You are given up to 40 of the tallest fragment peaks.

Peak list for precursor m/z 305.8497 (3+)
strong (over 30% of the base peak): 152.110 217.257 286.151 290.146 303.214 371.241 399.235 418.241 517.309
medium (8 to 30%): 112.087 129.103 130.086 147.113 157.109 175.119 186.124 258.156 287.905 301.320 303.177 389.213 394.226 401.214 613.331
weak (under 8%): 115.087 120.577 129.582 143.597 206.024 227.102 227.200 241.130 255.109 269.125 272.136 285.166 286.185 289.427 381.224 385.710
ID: RELVDRK 0.75; or REIVDRK 0.25
Precursor neutral mass: 914.527 Da
Ion assignments (top candidate):
mz,ion
286.15,b2
418.24,y3
399.24,b3
371.24,a3
517.31,y4
152.11,y2 2+
303.21,y2
129.10,y1-H2O
613.33,b5
258.16,a2
130.09,y1-NH3
401.21,y3-NH3
147.11,y1
112.09,R-NH3 immonium
286.19,y2-NH3
381.22,b3-H2O
272.14,DR internal
269.13,b2-NH3
143.60,y2-NH3 2+

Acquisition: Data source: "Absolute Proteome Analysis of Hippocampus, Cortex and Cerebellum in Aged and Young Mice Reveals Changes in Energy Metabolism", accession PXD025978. Taxon: Mus musculus. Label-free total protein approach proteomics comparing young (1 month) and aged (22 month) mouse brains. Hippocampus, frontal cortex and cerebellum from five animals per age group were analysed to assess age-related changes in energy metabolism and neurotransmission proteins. Conditions of this sample: strain: C57BL/10J; extract: SDS lysate, MED FASP LysC and trypsin digest. Proteolysis was carried out with trypsin. Spectra from Q Exactive HF, fragmentation method HCD.